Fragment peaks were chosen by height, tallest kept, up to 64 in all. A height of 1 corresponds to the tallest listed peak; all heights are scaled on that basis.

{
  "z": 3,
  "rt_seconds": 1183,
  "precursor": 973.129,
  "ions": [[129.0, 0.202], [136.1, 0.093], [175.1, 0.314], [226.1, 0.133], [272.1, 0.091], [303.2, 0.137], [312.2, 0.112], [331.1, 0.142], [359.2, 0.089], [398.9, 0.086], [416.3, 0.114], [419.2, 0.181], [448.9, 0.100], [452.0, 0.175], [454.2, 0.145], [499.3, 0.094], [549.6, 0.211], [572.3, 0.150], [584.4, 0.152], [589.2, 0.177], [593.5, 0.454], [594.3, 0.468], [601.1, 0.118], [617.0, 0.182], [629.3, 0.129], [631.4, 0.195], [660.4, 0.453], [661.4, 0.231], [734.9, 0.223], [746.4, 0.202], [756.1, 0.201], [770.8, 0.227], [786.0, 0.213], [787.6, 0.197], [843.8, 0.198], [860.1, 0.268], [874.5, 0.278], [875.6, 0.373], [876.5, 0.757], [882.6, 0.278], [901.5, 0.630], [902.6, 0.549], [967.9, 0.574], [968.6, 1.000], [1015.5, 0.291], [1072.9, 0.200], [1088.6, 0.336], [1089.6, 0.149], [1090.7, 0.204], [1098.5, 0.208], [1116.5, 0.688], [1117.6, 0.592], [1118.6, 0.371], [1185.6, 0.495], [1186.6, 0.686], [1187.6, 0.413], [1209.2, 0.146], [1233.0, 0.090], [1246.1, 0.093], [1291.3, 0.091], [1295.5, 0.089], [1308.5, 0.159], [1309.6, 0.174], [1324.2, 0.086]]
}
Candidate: VADREPSFLTPQGNGYPADNQPGGHHR
Confidence: 90%
Modified residues: none | Monoisotopic mass: 2916.3652 Da | Explained intensity: 31% | Bond coverage: 7 of 26 | Taxon: Mus musculus | Neutral mass: 2916.365 Da | Residues whose order the peaks leave open: V1-L9, P11-Y16, A18-Q21, P22-H25
Fragment annotation:
175.1  y1 +R
312.2  y2 +H
660.4  y6
1088.6  y10
1185.6  y11 +P
593.5  y11++
901.5  y17++
1015.5  b9
1116.5  b10 +T
874.5  a8
452.0  b8++ or y8++
136.1  imm. Y
661.4  y6 isotope
1089.6  y10 isotope
1117.6  b10 isotope

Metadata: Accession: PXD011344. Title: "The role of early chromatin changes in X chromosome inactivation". The sample comes from Mus musculus. Sample conditions: strain: TX1072 female embryonic stem cell line or derived clone; material: embryonic stem cell nuclear extract; extract: anti-FLAG immunoprecipitation, on-bead digest. The enzyme used for digestion was trypsin. Instrument: Orbitrap Fusion, HCD. Fragment m/z values are accurate only to about 0.5.